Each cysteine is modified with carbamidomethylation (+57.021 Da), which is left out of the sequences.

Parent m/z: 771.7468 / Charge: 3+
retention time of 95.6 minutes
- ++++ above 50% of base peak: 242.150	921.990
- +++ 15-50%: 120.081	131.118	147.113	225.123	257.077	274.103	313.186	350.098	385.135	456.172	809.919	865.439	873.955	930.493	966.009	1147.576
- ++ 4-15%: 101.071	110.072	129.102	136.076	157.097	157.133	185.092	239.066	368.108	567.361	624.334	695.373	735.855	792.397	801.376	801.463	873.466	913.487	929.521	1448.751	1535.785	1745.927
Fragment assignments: 147.113 (y(1)); 567.361 (y(5)); 801.463 (y(7)); 929.521 (y(8)); 1448.751 (y(13)); 1535.785 (y(14)); 1745.927 (y(16)); 873.466 (y(16)(2+)); 921.990 (y(17)(2+)); 242.150 (b(2)); 313.186 (b(3)); 129.102 (y(1)-H2O); 225.123 (b(2)-NH3); 157.097 (int. SP-CO); 185.092 (int. SP); 101.071 (immonium Q); 110.072 (immonium H); 120.081 (immonium F); 136.076 (immonium Y)
Interpretation: IQAASPPLSGSFDIQAYGHILK (0.90)
Modifications: none
Monoisotopic mass: 2312.2165 Da
Mass error: +0.9 ppm
Share of listed intensity explained: 51%
Backbone bonds with an ion: 10 of 21
Neutral mass: 2312.219 Da
Order not shown by the fragments: I1-Q2, A4-S5, P7-L8, G10-I14, A16-Y17, G18-L21

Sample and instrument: The analysed material came from Homo sapiens. Recorded for this sample: extract: depleted plasma, basic reversed-phase peptide fraction; fraction: 6. Proteolysis was carried out with trypsin. Which fragmentation method? HCD.